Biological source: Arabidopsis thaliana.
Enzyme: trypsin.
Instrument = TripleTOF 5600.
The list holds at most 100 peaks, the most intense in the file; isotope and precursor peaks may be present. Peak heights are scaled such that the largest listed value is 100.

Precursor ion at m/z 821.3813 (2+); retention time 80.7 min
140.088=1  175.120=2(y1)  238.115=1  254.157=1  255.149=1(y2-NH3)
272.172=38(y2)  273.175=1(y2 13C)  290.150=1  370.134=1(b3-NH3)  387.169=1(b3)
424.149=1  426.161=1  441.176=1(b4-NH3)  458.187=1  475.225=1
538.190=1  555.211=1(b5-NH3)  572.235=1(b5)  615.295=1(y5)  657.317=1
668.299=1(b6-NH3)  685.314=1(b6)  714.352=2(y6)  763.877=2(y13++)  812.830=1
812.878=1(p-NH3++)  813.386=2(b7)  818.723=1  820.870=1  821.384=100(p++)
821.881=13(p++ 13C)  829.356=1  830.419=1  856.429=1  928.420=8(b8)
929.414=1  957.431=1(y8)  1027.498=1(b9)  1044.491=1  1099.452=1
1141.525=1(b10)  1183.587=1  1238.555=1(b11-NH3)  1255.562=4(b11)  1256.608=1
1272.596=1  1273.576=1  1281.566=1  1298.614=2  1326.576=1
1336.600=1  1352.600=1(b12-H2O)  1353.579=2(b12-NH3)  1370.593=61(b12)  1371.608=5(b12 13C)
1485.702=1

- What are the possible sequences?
  1) DRDANIQDVNNDPR (almost certain, 99%)

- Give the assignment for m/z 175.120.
  The peak at m/z 175.120 is assigned to y1, which represents the last residue (R), charge 1+.

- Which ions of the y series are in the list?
  y1, y2, y5, y6, y8 and y13.